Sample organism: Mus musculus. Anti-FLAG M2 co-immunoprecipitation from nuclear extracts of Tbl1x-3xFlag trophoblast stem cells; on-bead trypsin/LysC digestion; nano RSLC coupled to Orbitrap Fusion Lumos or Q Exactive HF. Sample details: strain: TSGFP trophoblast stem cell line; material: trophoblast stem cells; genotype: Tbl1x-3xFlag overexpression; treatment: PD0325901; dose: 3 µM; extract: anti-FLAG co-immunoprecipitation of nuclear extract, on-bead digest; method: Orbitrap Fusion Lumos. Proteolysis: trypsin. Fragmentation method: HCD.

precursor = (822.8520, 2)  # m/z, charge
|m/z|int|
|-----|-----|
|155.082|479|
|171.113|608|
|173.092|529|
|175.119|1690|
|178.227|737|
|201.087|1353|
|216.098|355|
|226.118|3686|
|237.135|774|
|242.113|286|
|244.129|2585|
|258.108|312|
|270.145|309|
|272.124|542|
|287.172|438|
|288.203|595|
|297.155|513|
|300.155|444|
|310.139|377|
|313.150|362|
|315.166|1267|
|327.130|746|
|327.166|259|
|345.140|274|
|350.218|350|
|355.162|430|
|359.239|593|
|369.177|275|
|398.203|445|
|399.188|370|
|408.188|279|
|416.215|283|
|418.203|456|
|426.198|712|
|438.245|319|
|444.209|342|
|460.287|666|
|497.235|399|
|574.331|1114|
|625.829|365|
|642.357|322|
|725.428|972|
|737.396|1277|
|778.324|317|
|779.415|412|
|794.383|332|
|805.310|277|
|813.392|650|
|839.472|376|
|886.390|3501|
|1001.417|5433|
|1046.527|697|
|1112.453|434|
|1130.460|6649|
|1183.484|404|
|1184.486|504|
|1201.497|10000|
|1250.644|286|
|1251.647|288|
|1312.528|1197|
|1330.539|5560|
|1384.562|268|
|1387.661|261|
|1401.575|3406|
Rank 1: GSVAEAEDC[Methylthio]YNTALR (prob. 99%)
PTMs: methylthio (MMTS) blocking on C9
Explained intensity: 82%
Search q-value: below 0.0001
Taxon: Mus musculus
Precursor neutral mass: 1643.689 Da
Explained peaks:
- 175.119: y1
- 288.203: y2
- 359.239: y3
- 460.287: y4
- 574.331: y5
- 737.396: y6
- 886.390: y7
- 1001.417: y8
- 1130.460: y9
- 1201.497: y10
- 1330.539: y11
- 1401.575: y12
- 244.129: b3
- 315.166: b4
- 444.209: b5
- 1112.453: y9-H2O
- 1183.484: y10-H2O
- 1312.528: y11-H2O
- 1384.562: y12-NH3
- 226.118: b3-H2O
- 297.155: b4-H2O
- 426.198: b5-H2O
- 497.235: b6-H2O
- 287.172: a4
- 416.215: a5
- 155.082: internal TA-H2O
- 171.113: internal VA
- 173.092: internal TA
- 201.087: internal AE
- 216.098: internal NT
- 272.124: internal AEA
- 300.155: internal VAE
- 1184.486: y10-H2O isotope